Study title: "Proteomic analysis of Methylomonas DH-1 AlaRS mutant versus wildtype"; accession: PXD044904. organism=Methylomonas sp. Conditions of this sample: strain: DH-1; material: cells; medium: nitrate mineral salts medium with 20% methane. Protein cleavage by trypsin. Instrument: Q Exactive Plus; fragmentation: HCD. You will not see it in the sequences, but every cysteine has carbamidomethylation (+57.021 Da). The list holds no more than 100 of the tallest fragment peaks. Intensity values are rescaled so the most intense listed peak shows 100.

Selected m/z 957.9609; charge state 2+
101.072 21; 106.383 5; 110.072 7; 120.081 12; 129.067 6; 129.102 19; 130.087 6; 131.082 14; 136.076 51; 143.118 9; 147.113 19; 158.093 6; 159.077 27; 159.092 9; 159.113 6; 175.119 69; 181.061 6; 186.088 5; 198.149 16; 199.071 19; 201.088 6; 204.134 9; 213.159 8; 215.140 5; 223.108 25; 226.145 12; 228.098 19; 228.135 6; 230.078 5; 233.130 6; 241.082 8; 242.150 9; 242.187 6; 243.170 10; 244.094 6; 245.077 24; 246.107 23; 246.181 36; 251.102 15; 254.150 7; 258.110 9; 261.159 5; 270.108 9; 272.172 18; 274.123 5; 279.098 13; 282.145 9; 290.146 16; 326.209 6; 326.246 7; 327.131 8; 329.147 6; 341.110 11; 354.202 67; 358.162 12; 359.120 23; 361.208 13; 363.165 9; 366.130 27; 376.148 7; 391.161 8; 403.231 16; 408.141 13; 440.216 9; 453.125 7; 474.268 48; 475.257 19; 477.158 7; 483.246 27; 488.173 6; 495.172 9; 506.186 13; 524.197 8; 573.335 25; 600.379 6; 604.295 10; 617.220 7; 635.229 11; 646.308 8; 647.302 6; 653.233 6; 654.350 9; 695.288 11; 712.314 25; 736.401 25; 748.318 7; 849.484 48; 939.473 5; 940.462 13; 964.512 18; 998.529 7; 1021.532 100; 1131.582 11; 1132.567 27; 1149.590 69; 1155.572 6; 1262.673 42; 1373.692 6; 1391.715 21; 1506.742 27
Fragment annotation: {"1021.532": "y9", "175.119": "y1", "1149.590": "y10", "136.076": "immonium Y", "474.268": "y4", "849.484": "y7", "1262.673": "y11", "366.130": "internal SYD", "1132.567": "y10-NH3", "159.077": "b2", "1506.742": "y13", "573.335": "y5", "223.108": "internal SY-CO", "736.401": "y6", "245.077": "internal DE", "246.107": "b3", "1391.715": "y12", "101.072": "immonium Q", "228.098": "b3-H2O", "964.512": "y8", "290.146": "y2", "403.231": "y3", "251.102": "internal SY", "131.082": "a2", "506.186": "b5-H2O", "408.141": "internal YDE", "279.098": "internal YD", "358.162": "internal DEL", "635.229": "b6-H2O", "1131.582": "y10-H2O", "242.150": "internal LQ", "495.172": "internal SYDE", "524.197": "b5", "391.161": "b4-H2O", "748.318": "b7-H2O", "158.093": "y1-NH3", "186.088": "internal QG"}
Match: SASYDELQGDLYVALDR (prob. 99%)
Chemical formula: C83H127N21O31
Matched intensity: 57%
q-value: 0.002
Precursor neutral mass: 1913.907 Da
Peptide ends: one end was not made by the enzyme